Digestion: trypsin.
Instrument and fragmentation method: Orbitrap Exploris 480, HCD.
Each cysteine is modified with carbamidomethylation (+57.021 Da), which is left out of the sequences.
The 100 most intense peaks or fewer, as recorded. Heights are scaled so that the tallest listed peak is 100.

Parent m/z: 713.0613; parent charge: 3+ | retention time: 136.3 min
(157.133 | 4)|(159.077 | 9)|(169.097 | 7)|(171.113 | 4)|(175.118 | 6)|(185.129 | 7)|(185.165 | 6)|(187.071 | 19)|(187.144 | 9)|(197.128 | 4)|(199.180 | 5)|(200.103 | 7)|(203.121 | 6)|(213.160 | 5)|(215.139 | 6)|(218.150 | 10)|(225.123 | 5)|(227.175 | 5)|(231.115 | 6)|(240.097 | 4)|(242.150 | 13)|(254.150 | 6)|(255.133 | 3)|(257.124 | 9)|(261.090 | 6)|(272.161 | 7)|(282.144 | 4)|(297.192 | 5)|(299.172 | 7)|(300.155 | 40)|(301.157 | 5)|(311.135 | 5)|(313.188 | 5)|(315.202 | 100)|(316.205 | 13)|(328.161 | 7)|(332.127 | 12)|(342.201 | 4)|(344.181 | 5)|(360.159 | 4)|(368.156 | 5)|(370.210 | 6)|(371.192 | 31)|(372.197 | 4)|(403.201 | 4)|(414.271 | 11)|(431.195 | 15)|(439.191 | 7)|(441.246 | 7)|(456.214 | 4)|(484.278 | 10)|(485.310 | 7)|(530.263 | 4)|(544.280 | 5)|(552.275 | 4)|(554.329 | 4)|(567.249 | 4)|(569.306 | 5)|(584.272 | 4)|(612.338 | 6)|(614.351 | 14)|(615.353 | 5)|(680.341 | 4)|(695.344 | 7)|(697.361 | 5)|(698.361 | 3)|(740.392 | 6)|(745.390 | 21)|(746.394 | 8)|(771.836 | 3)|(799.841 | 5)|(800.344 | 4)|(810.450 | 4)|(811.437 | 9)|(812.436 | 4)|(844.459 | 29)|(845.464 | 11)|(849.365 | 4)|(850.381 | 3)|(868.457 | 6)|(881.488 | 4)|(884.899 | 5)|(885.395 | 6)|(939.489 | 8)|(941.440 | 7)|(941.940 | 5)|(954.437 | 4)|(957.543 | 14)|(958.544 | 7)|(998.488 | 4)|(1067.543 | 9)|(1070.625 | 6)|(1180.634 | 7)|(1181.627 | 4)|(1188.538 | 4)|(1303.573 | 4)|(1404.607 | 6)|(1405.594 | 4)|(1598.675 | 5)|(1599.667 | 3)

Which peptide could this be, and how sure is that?
DALALQQAGAQLIVMEAVPAK
Confidence: confident

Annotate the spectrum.
218.150 (y2), 315.202 (y3), 414.271 (y4), 485.310 (y5), 614.351 (y6), 745.390 (y7), 844.459 (y8), 957.543 (y9), 1070.625 (y10), 187.071 (b2), 300.155 (b3), 371.192 (b4), 484.278 (b5), 612.338 (b6), 740.392 (b7), 811.437 (b8), 868.457 (b9), 939.489 (b10), 1067.543 (b11), 1180.634 (b12), 297.192 (y3-H2O), 282.144 (b3-H2O), 159.077 (a2), 272.161 (a3), 157.133 (internal AL-CO), 169.097 (internal PA), 171.113 (internal AV), 185.129 (internal AL), 185.165 (internal IV-CO), 197.128 (internal VP), 199.180 (internal LI-CO), 200.103 (internal QA), 203.121 (internal VM-CO), 213.160 (internal IV), 227.175 (internal LI), 231.115 (internal VM), 257.124 (internal QQ), 261.090 (internal ME), 313.188 (internal ALQ), 328.161 (internal QQA), 332.127 (internal MEA), 360.159 (internal VME), 370.210 (internal LQQ), 431.195 (internal VMEA), 441.246 (internal ALQQ), 301.157 (b3 M+1), 316.205 (y3 M+1), 372.197 (b4 M+1), 615.353 (y6 M+1), 746.394 (y7 M+1), 812.436 (b8 M+1), 845.464 (y8 M+1), 958.544 (y9 M+1)
Probably mixed in: LQGITLEVIIAVGHTDSFGSDKYNDR (4+, m/z 712.87): 175.118 (y1), 242.150 (b2), 299.172 (b3), 567.249 (y4), 695.344 (y5), 1404.607 (y12), 1598.675 (y14)